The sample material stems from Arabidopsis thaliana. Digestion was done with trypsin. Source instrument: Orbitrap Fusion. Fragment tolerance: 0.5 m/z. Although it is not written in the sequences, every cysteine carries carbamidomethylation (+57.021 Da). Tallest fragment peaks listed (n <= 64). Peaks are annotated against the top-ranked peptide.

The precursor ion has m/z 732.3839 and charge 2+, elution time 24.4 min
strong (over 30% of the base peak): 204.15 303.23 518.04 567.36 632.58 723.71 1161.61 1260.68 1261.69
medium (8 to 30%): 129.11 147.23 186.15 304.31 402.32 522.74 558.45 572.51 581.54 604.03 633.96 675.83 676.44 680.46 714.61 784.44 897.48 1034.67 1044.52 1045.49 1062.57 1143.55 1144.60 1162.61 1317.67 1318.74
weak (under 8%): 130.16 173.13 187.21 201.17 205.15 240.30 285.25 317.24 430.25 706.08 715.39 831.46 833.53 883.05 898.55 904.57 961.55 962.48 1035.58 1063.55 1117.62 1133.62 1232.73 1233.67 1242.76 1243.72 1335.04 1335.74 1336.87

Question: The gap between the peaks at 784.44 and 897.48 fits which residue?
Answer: A difference of 113.04 is observed; it matches leucine or isoleucine (L/I), residue mass 113.08.

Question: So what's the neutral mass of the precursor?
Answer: Evaluating 2 × (m/z − 1.00728) gives 1462.753 Da.

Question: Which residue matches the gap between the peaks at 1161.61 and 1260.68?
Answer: Peak-to-peak difference 99.07; matches valine (V), residue mass 99.07.

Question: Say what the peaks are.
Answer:
parent-H2O^2 723.71
y2 204.15
y13^2 632.58
y3 303.23
b13 1260.68
b12 1161.61
b13 iso1 1261.69
y10^2 518.04
b6 567.36
y14^2 675.83
b12 iso1 1162.61
b12-H2O 1143.55
y1 147.23
y1-H2O 129.11
b12-H2O^2 572.51
y2-H2O 186.15
b7 680.46
b11 1062.57
b12-H2O iso1 1144.60
y8 784.44
b12^2 581.54
b14 1317.67
b14 iso1 1318.74
y12^2 604.03
b11-H2O 1044.52
y9 897.48
y4 402.32
y10 1034.67
b11 iso1 1063.55
b8 833.53
b13-H2O 1242.76
b10 961.55
b5 430.25
y9 iso1 898.55
a12 1133.62
a13 1232.73
b9 904.57
y10 iso1 1035.58
b13-H2O iso1 1243.72
b2 201.17
y3-H2O 285.25
b10 iso1 962.48
a2 173.13
b3-H2O 240.30

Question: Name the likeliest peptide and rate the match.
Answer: LSGGDHIH(ox)AGTVVGK
Est. probability: 0.90

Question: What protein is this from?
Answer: Ribulose bisphosphate carboxylase large chain (rbcL, O03042), residues 320 to 334.

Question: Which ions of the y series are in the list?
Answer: y1, y2, y3, y4, y8, y9, y10, y12, y13 and y14.

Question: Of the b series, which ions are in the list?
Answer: b2, b5, b6, b7, b8, b9, b10, b11, b12, b13 and b14.